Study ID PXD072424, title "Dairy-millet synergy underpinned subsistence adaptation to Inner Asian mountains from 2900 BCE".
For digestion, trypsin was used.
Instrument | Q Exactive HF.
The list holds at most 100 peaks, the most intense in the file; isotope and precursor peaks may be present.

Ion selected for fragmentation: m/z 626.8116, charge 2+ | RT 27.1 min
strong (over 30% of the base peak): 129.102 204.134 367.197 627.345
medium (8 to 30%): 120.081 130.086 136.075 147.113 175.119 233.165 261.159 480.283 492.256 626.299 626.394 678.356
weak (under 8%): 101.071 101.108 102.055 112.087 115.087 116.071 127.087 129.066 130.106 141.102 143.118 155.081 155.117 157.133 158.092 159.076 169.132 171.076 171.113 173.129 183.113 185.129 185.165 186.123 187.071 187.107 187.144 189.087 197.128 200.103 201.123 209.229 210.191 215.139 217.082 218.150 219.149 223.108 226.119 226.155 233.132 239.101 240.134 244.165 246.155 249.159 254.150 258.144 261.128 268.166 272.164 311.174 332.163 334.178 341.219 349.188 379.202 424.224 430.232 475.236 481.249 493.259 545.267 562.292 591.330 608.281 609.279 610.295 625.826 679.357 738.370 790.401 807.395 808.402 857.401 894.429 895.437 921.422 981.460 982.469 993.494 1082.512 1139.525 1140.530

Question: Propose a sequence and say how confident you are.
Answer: IGTSSESVPGYR
Confidence: almost certain, 99%

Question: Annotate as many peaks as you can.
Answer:
- immonium E, 102.055
- immonium R-NH3, 112.087
- immonium Y, 136.075
- a2+, 143.118
- y1-NH3+, 158.092
- b2+, 171.113
- y1+, 175.119
- a3+, 244.165
- b3-H2O+, 254.150
- b3+, 272.164
- y4+, 492.256
- y4+ iso1, 493.259
- y5+, 591.330
- y6+, 678.356
- y6+ iso1, 679.357
- y7+, 807.395
- y7+ iso1, 808.402
- y8+, 894.429
- y8+ iso1, 895.437
- y9+, 981.460
- y9+ iso1, 982.469
- y10+, 1082.512
- y11+, 1139.525
- y11+ iso1, 1140.530

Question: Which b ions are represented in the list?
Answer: b2 and b3.

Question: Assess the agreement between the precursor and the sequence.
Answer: Theory gives m/z 626.8120; the error is then -0.7 ppm.

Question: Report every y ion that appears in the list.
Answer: y1, y4, y5, y6, y7, y8, y9, y10 and y11.